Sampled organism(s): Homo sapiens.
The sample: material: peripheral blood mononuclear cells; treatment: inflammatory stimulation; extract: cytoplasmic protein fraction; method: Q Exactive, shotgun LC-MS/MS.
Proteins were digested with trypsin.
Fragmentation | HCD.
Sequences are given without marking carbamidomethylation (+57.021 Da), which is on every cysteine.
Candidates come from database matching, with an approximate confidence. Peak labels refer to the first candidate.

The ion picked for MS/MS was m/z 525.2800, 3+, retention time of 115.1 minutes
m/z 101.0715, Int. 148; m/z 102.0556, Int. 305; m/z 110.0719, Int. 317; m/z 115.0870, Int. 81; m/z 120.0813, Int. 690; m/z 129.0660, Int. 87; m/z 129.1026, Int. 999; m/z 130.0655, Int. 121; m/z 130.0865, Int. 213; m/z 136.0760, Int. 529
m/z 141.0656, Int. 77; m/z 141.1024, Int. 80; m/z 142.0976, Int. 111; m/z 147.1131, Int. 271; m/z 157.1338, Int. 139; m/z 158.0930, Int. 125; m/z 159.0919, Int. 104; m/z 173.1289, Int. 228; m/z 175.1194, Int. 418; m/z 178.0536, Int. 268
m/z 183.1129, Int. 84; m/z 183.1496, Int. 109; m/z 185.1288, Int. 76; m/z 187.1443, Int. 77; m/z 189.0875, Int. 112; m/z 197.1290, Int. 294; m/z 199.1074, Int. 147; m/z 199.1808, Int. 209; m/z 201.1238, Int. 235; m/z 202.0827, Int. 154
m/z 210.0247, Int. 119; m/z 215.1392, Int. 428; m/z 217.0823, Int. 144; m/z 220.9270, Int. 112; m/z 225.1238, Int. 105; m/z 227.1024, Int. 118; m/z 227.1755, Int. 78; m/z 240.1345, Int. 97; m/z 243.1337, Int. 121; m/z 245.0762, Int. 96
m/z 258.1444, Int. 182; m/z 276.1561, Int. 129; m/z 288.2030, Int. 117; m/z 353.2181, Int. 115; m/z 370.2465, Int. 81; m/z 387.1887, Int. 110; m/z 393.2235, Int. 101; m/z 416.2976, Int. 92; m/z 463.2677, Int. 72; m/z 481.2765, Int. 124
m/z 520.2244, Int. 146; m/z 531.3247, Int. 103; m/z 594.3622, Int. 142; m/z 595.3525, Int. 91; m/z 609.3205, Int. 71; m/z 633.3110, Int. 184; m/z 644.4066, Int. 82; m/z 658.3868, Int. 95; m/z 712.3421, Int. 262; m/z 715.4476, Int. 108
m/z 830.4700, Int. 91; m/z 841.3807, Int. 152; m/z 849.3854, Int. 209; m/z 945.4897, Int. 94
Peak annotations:
mz,ion
147.1131,y1+ +K
276.1561,y2+ +E
520.2244,y4+ +DE
633.3110,y5+ +L
849.3854,y7+ +SE
243.1337,b2+ +EI
129.1026,y1-H2O+
130.0865,y1-NH3+
258.1444,y2-H2O+
387.1887,y3-H2O+
225.1238,b2-H2O+
353.2181,b3-H2O+
481.2765,b4-H2O+
594.3622,b5-H2O+
595.3525,b5-NH3+
102.0556,a1+
215.1392,a2+
370.2465,internal IKQ
101.0715,imm. Q
Call: EIKQLLSELDEEK
Chance of being right: 99%
Mods: none | Formula: C68H116N16O26 | Calculated mass: 1572.8247 Da | Protein match: SH3 domain-containing kinase-binding protein 1 (SH3KBP1, Q96B97) | Location: 633-645 | Stretches of unproven order: E1-I2, K3-L6, S7-E8, D10-E11